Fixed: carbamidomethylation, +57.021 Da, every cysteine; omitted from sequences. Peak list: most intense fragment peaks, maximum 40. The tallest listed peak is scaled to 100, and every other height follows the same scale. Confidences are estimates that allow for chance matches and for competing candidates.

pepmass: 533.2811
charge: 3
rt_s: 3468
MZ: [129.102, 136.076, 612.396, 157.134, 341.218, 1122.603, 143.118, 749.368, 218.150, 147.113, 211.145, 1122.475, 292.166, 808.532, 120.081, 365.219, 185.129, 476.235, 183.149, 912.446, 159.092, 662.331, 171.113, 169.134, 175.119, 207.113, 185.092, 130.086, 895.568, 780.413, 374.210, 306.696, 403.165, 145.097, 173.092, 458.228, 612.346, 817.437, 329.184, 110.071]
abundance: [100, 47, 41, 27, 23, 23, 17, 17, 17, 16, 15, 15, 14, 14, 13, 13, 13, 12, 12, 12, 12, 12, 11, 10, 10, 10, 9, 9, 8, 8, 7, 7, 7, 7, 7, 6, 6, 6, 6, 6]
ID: LAYKPLYSWEEAK [90%]
PTMs: none; Chemical formula: C77H112N16O21; Calculated monoisotopic mass: 1596.8188 Da; Precursor error: +1.7 ppm; Matched intensity: 47%; Backbone bonds with an ion: 4 of 12; Measured neutral mass: 1596.821 Da
Matched peaks:
  129.102 y_1-H2O+
  130.086 y_1-NH3+
  136.076 imm. Y
  147.113 y_1+
  157.134 a_2+
  159.092 imm. W
  185.129 b_2+
  218.150 y_2+
  329.184 y_3-H2O+
  374.210 int. PLY
  458.228 y_4-H2O+
  476.235 y_4+
  1122.603 b_9+

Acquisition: The origin of the sample is Homo sapiens. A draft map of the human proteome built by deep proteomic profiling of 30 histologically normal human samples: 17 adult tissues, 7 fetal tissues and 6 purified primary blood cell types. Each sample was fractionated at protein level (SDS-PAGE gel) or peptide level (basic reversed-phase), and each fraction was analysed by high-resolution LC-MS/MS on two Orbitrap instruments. Experimental condition: clinical group: histologically normal; time: adult; material: adrenal gland; extract: SDS-PAGE gel protein fractionation; method: gel fractionation, LTQ Orbitrap Elite; fraction: 16. Precursor fragmentation: HCD.